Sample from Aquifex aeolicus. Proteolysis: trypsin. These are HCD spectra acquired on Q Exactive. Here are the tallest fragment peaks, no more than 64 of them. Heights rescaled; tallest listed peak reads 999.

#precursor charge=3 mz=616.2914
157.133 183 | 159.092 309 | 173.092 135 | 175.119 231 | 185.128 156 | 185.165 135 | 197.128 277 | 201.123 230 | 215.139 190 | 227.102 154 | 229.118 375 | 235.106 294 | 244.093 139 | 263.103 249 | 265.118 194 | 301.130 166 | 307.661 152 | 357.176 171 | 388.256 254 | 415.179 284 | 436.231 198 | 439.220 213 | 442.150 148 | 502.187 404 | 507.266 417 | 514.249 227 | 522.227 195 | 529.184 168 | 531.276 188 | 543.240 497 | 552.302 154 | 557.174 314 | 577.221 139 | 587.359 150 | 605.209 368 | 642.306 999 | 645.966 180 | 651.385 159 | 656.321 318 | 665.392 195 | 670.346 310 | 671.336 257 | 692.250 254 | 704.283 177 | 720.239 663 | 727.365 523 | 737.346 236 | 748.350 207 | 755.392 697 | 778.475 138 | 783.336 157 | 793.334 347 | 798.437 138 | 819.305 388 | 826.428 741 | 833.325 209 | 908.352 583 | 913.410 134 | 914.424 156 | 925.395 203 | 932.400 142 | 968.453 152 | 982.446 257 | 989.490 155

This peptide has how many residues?
It contains 16 residues.

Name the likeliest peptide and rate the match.
VPMWQLAIDSGC(cam)HYVA
Conf.: 0.99

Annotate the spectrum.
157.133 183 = ? | 159.092 309 = Imm-W | 173.092 135 = ? | 175.119 231 = ? | 185.128 156 = ? | 185.165 135 = ? | 197.128 277 = b2 | 201.123 230 = ? | 215.139 190 = ? | 227.102 154 = ? | 229.118 375 = ? | 235.106 294 = ? | 244.093 139 = ? | 263.103 249 = ? | 265.118 194 = ? | 301.130 166 = ? | 307.661 152 = ? | 357.176 171 = ? | 388.256 254 = ? | 415.179 284 = internal PMW | 436.231 198 = ? | 439.220 213 = ? | 442.150 148 = internal SGC(cam)H | 502.187 404 = ? | 507.266 417 = ? | 514.249 227 = b4 | 522.227 195 = ? | 529.184 168 = ? | 531.276 188 = ? | 543.240 497 = internal PMWQ | 552.302 154 = ? | 557.174 314 = ? | 577.221 139 = ? | 587.359 150 = ? | 605.209 368 = ? | 642.306 999 = b5 | 645.966 180 = ? | 651.385 159 = ? | 656.321 318 = internal PMWQL | 665.392 195 = ? | 670.346 310 = ? | 671.336 257 = ? | 692.250 254 = ? | 704.283 177 = ? | 720.239 663 = ? | 727.365 523 = internal PMWQLA | 737.346 236 = ? | 748.350 207 = b13^2+ | 755.392 697 = b6 | 778.475 138 = ? | 783.336 157 = ? | 793.334 347 = y7 | 798.437 138 = a7 | 819.305 388 = ? | 826.428 741 = b7 | 833.325 209 = ? | 908.352 583 = y8 | 913.410 134 = ? | 914.424 156 = ? | 925.395 203 = ? | 932.400 142 = ? | 968.453 152 = ? | 982.446 257 = ? | 989.490 155 = ?

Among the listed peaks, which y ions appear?
y7 and y8.

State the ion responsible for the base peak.
That peak, m/z 642.306, is b5: the first 5 residues (VPMWQ), charge 1+.